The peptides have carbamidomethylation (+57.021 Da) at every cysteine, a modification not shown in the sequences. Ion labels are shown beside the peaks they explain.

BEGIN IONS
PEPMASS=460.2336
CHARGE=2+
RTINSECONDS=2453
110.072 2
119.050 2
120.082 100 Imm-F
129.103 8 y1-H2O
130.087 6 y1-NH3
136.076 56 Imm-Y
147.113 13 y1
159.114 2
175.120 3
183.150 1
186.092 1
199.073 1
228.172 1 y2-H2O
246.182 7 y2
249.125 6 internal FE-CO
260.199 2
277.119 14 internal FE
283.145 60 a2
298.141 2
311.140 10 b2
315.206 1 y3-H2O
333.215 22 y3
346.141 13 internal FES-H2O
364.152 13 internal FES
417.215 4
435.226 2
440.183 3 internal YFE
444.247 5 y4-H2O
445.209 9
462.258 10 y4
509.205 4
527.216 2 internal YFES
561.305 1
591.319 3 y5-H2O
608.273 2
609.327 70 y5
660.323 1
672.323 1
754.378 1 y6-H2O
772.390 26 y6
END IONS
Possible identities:
* FYFESVK [0.99]
Mods: none; Elemental formula: C46H62N8O12; Calculated mass: 918.4487 Da; Explained intensity: 92%; Bonds covered: 6 of 6; Residues the ladder does not order: none

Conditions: The origin of the sample is Homo sapiens. Which fragmentation method? HCD.